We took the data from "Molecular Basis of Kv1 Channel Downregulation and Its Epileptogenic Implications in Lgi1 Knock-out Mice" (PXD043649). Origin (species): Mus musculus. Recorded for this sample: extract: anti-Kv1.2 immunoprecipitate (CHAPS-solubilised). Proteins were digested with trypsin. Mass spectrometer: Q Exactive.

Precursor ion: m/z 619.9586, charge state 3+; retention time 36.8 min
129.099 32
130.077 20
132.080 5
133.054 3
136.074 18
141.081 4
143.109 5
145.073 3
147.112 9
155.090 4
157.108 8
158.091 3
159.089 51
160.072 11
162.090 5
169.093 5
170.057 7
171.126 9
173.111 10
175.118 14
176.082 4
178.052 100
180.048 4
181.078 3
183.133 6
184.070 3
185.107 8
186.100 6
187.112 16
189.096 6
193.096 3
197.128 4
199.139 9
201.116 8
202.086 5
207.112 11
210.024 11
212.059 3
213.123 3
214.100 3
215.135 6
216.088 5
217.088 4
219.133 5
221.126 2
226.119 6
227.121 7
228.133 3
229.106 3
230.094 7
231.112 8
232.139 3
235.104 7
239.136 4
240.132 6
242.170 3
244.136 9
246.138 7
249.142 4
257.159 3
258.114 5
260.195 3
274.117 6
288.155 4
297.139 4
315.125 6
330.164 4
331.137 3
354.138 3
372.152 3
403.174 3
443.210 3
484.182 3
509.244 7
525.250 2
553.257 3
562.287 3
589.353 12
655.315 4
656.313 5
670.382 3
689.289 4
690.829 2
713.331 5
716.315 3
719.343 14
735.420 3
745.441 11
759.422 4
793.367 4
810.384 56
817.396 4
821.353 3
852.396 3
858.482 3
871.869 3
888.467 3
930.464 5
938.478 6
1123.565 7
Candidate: FSWGAE[+57.0215]GQKPGFGYGGR, probability 0.75
Observed mass: 1856.854 Da
Annotated peaks: 175.118 -> y1 | 232.139 -> y2 | 509.244 -> y5 | 656.313 -> y6 | 713.331 -> y7 | 810.384 -> y8 | 938.478 -> y9 | 1123.565 -> y11 | 562.287 -> y11++ | 655.315 -> y12++ | 690.829 -> y13++ | 719.343 -> y14++ | 235.104 -> b2 | 157.108 -> y1-H2O | 158.091 -> y1-NH3 | 793.367 -> y8-NH3 | 403.174 -> b3-H2O | 207.112 -> a2 | 315.125 -> internal GAE[+57.0215] | 331.137 -> internal SWG | 354.138 -> internal E[+57.0215]GQ-H2O | 372.152 -> internal E[+57.0215]GQ | 136.074 -> imm Y | 159.089 -> imm W